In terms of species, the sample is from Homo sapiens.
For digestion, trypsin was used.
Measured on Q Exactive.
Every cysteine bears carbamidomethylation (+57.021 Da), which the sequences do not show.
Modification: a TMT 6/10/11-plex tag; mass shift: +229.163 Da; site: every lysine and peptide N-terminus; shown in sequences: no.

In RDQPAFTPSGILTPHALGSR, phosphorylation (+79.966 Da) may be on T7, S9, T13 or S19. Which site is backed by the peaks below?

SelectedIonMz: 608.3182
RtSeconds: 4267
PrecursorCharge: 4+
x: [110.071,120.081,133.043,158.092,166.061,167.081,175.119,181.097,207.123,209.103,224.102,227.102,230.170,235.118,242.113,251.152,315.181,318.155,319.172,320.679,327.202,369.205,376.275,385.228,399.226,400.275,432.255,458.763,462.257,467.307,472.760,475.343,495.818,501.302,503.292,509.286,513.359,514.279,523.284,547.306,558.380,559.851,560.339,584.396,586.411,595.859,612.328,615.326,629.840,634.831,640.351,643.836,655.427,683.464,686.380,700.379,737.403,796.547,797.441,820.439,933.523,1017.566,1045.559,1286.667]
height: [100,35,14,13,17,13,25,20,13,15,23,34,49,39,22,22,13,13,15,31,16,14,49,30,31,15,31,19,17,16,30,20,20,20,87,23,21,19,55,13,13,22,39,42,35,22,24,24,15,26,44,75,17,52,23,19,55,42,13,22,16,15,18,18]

The modification is placed on T13, which gives RDQPAFTPSGILT(+79.97)PHALGSR. T13 accounts for b9++ at 615.326, b10++ at 643.836 and b11++ at 700.379, which S9 cannot do. Localization to T13 is in line with b7++ at 523.284, b9++ at 615.326 and b10++ at 643.836; localization to T7 is not. The ion evidence from y4+ at 432.255, y5+ at 503.292 and y7+ at 737.403 matches a modified T13 and not a modification on S19.

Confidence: 99%
Annotation:
- imm. H, 110.071
- imm. F, 120.081
- y1-NH3+, 158.092
- y1+, 175.119
- int(PH-CO), 207.123
- int(HA), 209.103
- int(PSG-H2O), 224.102
- intact tag, 230.170
- int(PH), 235.118
- int(PSG), 242.113
- b2++, 251.152
- b3++, 315.181
- y3+, 319.172
- y6++, 320.679
- y7++, 369.205
- b5++, 399.226
- y4+, 432.255
- b6++, 472.760
- b2+, 501.302
- y5+, 503.292
- b7-H2O++, 514.279
- b7++, 523.284
- b3-NH3+, 612.328
- b9++, 615.326
- b10-H2O++, 634.831
- y6+, 640.351
- b10++, 643.836
- b11++, 700.379
- y7+, 737.403
- b5+, 797.441
- y8-H3PO4+, 820.439
- y9-H3PO4+, 933.523
- a7+, 1017.566
- b7+, 1045.559
- b10+, 1286.667